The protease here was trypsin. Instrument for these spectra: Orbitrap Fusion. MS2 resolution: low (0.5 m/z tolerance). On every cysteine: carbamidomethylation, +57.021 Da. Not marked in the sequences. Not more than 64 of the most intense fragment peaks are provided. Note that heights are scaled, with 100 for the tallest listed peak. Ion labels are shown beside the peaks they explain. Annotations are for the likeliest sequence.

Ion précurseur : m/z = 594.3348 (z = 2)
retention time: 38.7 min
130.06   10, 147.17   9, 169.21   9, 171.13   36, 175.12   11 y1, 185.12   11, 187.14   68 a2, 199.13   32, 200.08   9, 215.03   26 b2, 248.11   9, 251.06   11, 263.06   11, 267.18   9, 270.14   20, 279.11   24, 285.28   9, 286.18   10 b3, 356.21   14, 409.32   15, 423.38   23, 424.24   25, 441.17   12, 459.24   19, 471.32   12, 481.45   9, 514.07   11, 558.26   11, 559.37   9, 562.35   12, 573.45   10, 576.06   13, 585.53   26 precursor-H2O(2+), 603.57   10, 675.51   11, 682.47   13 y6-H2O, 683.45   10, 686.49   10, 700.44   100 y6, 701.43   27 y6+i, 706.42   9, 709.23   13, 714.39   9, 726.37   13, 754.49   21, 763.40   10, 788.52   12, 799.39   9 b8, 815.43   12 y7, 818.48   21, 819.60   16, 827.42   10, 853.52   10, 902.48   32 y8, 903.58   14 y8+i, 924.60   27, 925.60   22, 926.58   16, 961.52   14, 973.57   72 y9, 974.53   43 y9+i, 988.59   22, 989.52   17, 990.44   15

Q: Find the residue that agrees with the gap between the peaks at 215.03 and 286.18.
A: The gap is 71.15, which matches alanine (A), residue mass 71.04.

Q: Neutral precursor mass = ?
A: 1186.655 Da, i.e. (m/z − 1.00728) × 2.

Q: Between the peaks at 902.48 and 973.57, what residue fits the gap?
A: The separation is 71.09, consistent with alanine (A) at residue mass 71.04.

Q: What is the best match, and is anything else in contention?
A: TLASDPTILTR - 99%

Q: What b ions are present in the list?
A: b2, b3 and b8.

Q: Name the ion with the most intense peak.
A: At m/z 700.44: y6, corresponding to the last 6 residues (PTILTR), charge 1+.